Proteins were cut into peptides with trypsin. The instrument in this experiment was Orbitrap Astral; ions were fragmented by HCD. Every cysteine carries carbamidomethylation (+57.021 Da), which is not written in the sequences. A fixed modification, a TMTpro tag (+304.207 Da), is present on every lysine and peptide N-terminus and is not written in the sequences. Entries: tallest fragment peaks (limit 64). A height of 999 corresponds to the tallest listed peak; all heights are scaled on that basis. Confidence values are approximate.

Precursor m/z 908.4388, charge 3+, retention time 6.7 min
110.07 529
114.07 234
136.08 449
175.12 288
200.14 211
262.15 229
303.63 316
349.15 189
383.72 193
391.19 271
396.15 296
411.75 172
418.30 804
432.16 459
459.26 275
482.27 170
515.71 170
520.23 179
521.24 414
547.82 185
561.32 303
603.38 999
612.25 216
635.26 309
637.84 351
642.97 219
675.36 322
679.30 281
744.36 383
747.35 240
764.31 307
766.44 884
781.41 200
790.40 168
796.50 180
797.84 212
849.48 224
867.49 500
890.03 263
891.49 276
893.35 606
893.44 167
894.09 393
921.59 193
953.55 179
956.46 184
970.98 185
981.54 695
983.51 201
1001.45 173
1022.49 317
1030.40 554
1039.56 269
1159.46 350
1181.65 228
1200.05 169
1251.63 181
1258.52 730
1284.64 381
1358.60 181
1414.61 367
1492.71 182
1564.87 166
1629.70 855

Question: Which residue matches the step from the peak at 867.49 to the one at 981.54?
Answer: Measured gap 114.05 versus residue mass 114.04: a match to asparagine (N).

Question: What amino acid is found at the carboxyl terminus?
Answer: Arginine, i.e. R.

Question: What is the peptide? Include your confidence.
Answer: LANYTNLSQGVVEHEEDEESR (prob. 99%)

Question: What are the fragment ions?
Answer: 175.12 [y1+], 262.15 [y2+], 391.19 [y3+], 520.23 [y4+], 635.26 [y5+], 764.31 [y6+], 893.35 [y7+], 1030.40 [y8+], 515.71 [y8++], 1159.46 [y9+], 1258.52 [y10+], 679.30 [y11++], 1414.61 [y12+], 1629.70 [y14+], 418.30 [b1+], 603.38 [b3+], 766.44 [b4+], 867.49 [b5+], 981.54 [b6+], 1181.65 [b8+], 1564.87 [b12+], 849.48 [b5-H2O+], 349.15 [internal-ANY], 396.15 [internal-EHE], 110.07 [H immonium], 136.08 [Y immonium]

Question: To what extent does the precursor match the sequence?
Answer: The m/z should be 908.4408 in theory, so the error is -2.2 ppm.

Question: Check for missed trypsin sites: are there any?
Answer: Count: 0.

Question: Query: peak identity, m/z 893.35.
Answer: Peak at m/z 893.35, assigned y7+: the last 7 residues (EEDEESR), charge 1+.